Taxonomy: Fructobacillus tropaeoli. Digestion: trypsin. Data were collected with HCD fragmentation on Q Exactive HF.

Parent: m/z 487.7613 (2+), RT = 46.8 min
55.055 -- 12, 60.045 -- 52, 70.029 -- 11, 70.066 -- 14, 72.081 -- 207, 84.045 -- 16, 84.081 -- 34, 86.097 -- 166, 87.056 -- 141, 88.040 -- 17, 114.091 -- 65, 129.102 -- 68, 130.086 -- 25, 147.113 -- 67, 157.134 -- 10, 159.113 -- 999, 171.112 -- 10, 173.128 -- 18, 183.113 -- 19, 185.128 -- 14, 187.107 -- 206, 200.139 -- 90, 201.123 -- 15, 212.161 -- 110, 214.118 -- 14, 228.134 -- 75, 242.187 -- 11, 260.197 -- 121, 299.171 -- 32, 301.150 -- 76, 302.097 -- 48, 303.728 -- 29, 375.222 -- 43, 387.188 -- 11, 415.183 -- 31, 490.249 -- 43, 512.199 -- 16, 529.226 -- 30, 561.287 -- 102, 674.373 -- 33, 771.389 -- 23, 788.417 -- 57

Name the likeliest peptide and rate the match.
SVNLADDLK (prob. 99%)

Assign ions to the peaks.
159.113: a2
72.081: immonium V
187.107: b2
86.097: immonium L/I
87.056: immonium N
260.197: y2
561.287: y5
200.139: int(NL-CO)
301.150: b3
228.134: int(NL)
129.102: y1-H2O
147.113: y1
788.417: y7
60.045: a1
302.097: int(ADD)
490.249: y4
375.222: y3
84.081: immonium K-NH3
674.373: y6
299.171: int(NLA)
415.183: int(LADD)
130.086: y1-NH3
771.389: y7-NH3
88.040: immonium D
185.128: int(LA)
214.118: int(VN)
242.187: y2-H2O
157.134: int(LA-CO)

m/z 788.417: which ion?
m/z: 788.417 | Ion: y7 | Description: the last 7 residues (NLADDLK), charge 1+